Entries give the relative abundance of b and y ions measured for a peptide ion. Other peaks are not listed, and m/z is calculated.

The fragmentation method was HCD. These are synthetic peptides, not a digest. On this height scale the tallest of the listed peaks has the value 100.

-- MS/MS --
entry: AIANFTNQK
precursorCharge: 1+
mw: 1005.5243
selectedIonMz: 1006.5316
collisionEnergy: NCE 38
147.113[11.9] <y1>
185.128[100.0] <b2>
256.166[43.5] <b3>
275.171[20.1] <y2>
370.208[26.6] <b4>
389.214[28.4] <y3>
490.262[35.2] <y4>
517.277[19.8] <b5>
637.330[15.6] <y5>

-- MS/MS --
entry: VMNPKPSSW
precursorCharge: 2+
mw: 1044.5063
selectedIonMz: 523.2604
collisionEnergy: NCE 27
205.097[21.9] <y1>
231.116[52.4] <b2>
292.129[10.0] <y2>
345.159[24.1] <b3>
351.184[7.6] <y6++>
379.161[0.9] <y3>
408.206[18.5] <y7++>
421.215[0.5] <b8++>
442.212[0.9] <b4>
473.726[7.3] <y8++>
476.214[35.2] <y4>
570.307[0.9] <b5>
604.309[24.4] <y5>
667.360[0.4] <b6>
701.362[100.0] <y6>
754.392[4.3] <b7>
815.405[99.6] <y7>
841.424[13.9] <b8>
946.445[15.0] <y8>

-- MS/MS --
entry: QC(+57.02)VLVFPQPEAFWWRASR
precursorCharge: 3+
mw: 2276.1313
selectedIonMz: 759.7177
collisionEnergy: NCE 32
175.119[41.0] <y1>
289.096[17.4] <b2>
388.165[9.1] <b3>
540.280[11.1] <y8++>
653.328[27.1] <y10++>
717.357[12.2] <y11++>
765.884[84.3] <y12++>
839.418[100.0] <y13++>
888.952[53.3] <y14++>
945.494[46.0] <y15++>
995.028[35.9] <y16++>
1305.649[10.7] <y10>

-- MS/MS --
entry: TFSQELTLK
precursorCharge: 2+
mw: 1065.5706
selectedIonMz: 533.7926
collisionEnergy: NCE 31
147.113[6.6] <y1>
249.123[22.6] <b2>
260.197[4.9] <y2>
336.155[1.9] <b3>
361.245[11.9] <y3>
366.219[0.7] <y6++>
409.735[1.2] <y7++>
464.214[0.4] <b4>
474.329[7.3] <y4>
483.269[2.5] <y8++>
593.257[0.6] <b5>
603.371[11.5] <y5>
706.341[0.4] <b6>
731.430[9.3] <y6>
818.462[100.0] <y7>
965.530[5.3] <y8>

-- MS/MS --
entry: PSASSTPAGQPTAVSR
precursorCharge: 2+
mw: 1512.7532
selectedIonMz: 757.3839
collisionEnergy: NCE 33
175.119[7.6] <y1>
185.092[19.1] <b2>
256.129[13.5] <b3>
262.151[4.9] <y2>
343.161[17.5] <b4>
430.193[3.5] <b5>
492.267[3.9] <y10++>
531.241[4.8] <b6>
542.791[3.3] <y11++>
815.437[9.6] <y8>
983.527[100.0] <y10>
1084.575[13.5] <y11>
1171.607[11.4] <y12>
1329.676[4.5] <y14>
1416.708[4.6] <y15>

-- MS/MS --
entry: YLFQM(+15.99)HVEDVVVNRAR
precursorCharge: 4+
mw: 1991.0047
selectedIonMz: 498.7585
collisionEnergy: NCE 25
175.119[0.4] <y1>
277.155[10.0] <b2>
357.722[0.1] <y6++>
386.219[0.1] <y10+++>
407.256[4.1] <y7++>
418.692[0.2] <b6++>
424.223[0.5] <b3>
431.906[0.6] <y11+++>
464.770[1.4] <y8++>
468.226[0.2] <b7++>
480.917[3.3] <y12+++>
523.604[3.8] <y13+++>
529.291[3.9] <y9++>
572.626[100.0] <y14+++>
578.825[2.4] <y10++>
610.321[20.3] <y15+++>
647.355[4.3] <y11++>
720.872[4.9] <y12++>
784.902[1.2] <y13++>
858.436[0.1] <y14++>

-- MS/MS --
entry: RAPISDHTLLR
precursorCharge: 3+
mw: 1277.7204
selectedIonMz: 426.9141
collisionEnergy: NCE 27
163.103[5.3] <b3++>
175.119[20.0] <y1>
219.645[1.2] <b4++>
228.146[15.7] <b2>
251.671[0.4] <y4++>
263.161[1.6] <b5++>
288.203[10.2] <y2>
320.200[52.0] <y5++>
325.198[4.4] <b3>
377.714[9.6] <y6++>
389.204[42.2] <b7++>
401.287[44.8] <y3>
438.282[21.3] <b4>
439.728[28.6] <b8++>
477.772[1.2] <y8++>
496.270[7.0] <b9++>
502.335[100.0] <y4>
525.314[11.2] <b5>
526.298[11.9] <y9++>
552.812[4.7] <b10++>
561.817[4.0] <y10++>
639.394[14.8] <y5>
640.341[84.9] <b6>
754.421[6.1] <y6>
777.400[1.7] <b7>
841.453[8.4] <y7>
954.537[0.7] <y8>
1051.589[0.9] <y9>

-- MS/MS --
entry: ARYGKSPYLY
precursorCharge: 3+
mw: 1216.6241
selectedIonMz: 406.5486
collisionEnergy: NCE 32
182.081[100.0] <y1>
228.146[7.6] <b2>
295.165[5.7] <y2>
332.182[4.8] <b6++>
380.709[14.7] <b7++>
391.209[9.0] <b3>
462.240[14.7] <b8++>
518.782[2.1] <b9++>
576.325[30.1] <b5>
663.357[16.1] <b6>
760.410[1.2] <b7>
827.430[4.2] <y7>
923.473[2.4] <b8>

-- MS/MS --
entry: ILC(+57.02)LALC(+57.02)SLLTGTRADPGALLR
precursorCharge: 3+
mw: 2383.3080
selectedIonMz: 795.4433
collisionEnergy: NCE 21
175.119[3.6] <y1>
227.175[35.1] <b2>
387.206[53.0] <b3>
500.290[20.5] <b4>
535.309[2.5] <y10++>
563.820[14.2] <y11++>
571.327[37.9] <b5>
614.344[20.7] <y12++>
626.398[32.6] <y6>
670.886[18.7] <y13++>
684.411[24.4] <b6>
727.428[12.3] <y14++>
770.944[30.0] <y15++>
786.934[9.7] <b14++>
812.462[4.0] <y8>
844.442[8.4] <b7>
850.959[78.8] <y16++>
879.966[9.9] <b16++>
907.501[83.4] <y17++>
943.020[100.0] <y18++>
999.562[54.5] <y19++>
1044.558[3.8] <b9>
1079.577[73.7] <y20++>
1157.642[4.0] <b10>

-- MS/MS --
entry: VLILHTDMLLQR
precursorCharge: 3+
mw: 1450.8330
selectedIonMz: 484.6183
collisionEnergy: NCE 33
175.119[16.0] <y1>
208.634[0.8] <y3++>
213.160[30.1] <b2>
303.178[12.0] <y2>
326.244[1.4] <b3>
396.734[0.5] <b7++>
416.262[24.6] <y3>
507.263[100.0] <y8++>
529.346[13.2] <y4>
563.805[23.1] <y9++>
576.387[0.7] <b5>
620.348[23.8] <y10++>
660.386[25.9] <y5>
676.890[21.3] <y11++>
775.413[29.4] <y6>
792.461[4.5] <b7>
876.461[71.5] <y7>
923.502[2.9] <b8>
1013.520[26.2] <y8>
1126.604[6.7] <y9>

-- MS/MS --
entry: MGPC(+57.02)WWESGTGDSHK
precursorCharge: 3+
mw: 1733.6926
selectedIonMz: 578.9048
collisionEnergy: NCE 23
147.113[20.9] <y1>
189.069[11.8] <b2>
394.680[48.8] <y8++>
446.153[12.3] <b4>
543.252[31.8] <y5>
552.241[8.0] <y10++>
632.232[31.0] <b5>
644.300[23.6] <y6>
645.281[24.0] <y11++>
701.321[45.2] <y7>
773.823[53.4] <y13++>
788.353[71.8] <y8>
802.333[100.0] <y14++>
818.311[38.5] <b6>
917.396[13.8] <y9>

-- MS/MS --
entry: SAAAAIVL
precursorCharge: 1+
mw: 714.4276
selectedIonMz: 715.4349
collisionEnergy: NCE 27
159.076[1.1] <b2>
230.114[7.6] <b3>
231.170[5.0] <y2>
301.151[19.6] <b4>
344.254[1.5] <y3>
372.188[100.0] <b5>
415.292[0.9] <y4>
485.272[61.9] <b6>
584.340[17.0] <b7>